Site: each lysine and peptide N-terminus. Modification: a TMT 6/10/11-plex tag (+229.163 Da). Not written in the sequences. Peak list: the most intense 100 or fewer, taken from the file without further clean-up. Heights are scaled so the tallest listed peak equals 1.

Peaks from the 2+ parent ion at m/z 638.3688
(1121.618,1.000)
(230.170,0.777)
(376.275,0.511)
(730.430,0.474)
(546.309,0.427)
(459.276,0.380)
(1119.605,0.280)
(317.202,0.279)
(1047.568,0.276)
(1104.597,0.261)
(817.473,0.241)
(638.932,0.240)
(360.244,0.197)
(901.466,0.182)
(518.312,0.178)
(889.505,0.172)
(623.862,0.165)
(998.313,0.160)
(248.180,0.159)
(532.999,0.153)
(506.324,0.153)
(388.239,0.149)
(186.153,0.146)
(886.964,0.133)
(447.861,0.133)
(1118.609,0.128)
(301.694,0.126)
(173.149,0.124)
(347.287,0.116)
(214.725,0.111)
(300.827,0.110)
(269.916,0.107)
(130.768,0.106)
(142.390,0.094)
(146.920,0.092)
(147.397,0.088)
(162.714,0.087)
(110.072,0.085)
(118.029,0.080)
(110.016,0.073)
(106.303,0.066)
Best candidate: SAASPQEK
How sure: highly likely
Theoretical neutral mass: 1274.7236 Da | Share of listed intensity explained: 38% | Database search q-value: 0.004 | Neutral mass: 1274.723 Da | Stretches of unproven order: P5-E7
Peak annotations:
230.170	intact tag
317.202	b1
360.244	a2
376.275	y1
388.239	b2
459.276	b3
518.312	a4
546.309	b4
730.430	y4

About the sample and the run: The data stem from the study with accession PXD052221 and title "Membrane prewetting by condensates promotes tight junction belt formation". Organism of origin: Canis lupus familiaris. Sample details: strain: MDCK-II. enzyme=trypsin. The mass spectrometer used for acquisition was Orbitrap Fusion Lumos.